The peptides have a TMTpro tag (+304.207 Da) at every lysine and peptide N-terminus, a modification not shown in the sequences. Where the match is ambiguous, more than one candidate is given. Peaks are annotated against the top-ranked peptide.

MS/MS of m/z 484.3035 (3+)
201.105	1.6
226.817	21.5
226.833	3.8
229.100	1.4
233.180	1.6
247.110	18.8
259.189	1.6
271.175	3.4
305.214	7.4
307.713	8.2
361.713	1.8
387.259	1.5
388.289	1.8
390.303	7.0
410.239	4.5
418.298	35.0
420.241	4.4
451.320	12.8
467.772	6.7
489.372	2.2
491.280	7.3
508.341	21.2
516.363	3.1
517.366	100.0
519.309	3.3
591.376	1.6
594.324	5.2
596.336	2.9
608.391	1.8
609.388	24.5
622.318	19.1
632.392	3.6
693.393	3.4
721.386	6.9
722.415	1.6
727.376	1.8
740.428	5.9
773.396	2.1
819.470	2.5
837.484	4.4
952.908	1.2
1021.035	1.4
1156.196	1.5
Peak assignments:
y1 +K 451.32
y2 +G 508.34
y3 +T 609.39
y4 +M 740.43
y5 +P 837.48
y6++ +P 467.77
b1 +I 418.30
b2 +V 517.37
y3-H2O 591.38
y4-H2O 722.42
y4-H2O++ 361.71
y5-H2O 819.47
y5-H2O++ 410.24
a1 390.30
a2 489.37
internal-PM-CO 201.11
internal-PM 229.10
cleaved tag 305.21
Top hit: IVPPMTGK
Confidence: almost certain
Other contenders: none
Chemical formula: C54[13C]14H117N11[15N]4O16S
Intensity explained: 65%
Residues whose order the peaks leave open: none

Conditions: Digestion: trypsin. Measured on Orbitrap Fusion Lumos.